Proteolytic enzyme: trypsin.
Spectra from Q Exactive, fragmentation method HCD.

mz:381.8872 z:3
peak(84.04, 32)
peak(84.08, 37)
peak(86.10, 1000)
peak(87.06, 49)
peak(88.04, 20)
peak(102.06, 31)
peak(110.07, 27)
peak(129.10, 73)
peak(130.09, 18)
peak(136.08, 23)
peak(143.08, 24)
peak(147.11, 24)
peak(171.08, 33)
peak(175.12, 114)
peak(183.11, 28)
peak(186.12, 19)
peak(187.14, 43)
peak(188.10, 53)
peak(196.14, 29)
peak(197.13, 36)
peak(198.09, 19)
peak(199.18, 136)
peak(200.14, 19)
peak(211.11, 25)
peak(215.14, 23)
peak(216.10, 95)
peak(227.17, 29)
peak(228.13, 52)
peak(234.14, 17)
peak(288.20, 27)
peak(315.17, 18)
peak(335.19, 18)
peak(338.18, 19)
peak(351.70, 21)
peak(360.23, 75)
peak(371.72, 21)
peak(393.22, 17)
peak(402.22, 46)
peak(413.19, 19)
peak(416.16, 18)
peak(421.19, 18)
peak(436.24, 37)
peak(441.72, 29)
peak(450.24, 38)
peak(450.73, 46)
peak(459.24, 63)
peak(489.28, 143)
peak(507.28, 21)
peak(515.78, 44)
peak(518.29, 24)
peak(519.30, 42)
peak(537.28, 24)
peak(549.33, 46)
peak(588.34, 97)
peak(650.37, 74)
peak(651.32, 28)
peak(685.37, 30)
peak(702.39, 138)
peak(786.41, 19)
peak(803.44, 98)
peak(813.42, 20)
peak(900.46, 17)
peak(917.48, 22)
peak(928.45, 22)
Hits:
1) ILNTNVEGKR, confident
Calculated monoisotopic mass: 1142.6408 Da
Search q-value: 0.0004
Neutral mass: 1142.640 Da
Fragment matches:
m/z 86.10: immonium L/I
m/z 489.28: y4
m/z 702.39: y6
m/z 199.18: a2
m/z 175.12: y1
m/z 803.44: y7
m/z 588.34: y5
m/z 216.10: NT internal
m/z 360.23: y3
m/z 459.24: y8++
m/z 188.10: NT-CO internal
m/z 228.13: LN internal
m/z 87.06: immonium N
m/z 402.22: y7++
m/z 450.73: y8-NH3++
m/z 515.78: y9++
m/z 450.24: y8-H2O++
m/z 84.08: immonium K-NH3
m/z 84.04: immonium E-H2O
m/z 102.06: immonium E
m/z 685.37: y6-NH3
m/z 227.17: b2
m/z 917.48: y8
m/z 507.28: y9-NH3++
m/z 351.70: y6++
m/z 200.14: LN-CO internal
m/z 186.12: GK internal
m/z 198.09: NT-H2O internal
m/z 786.41: y7-NH3
m/z 315.17: TNV internal
m/z 393.22: y7-H2O++
m/z 900.46: y8-NH3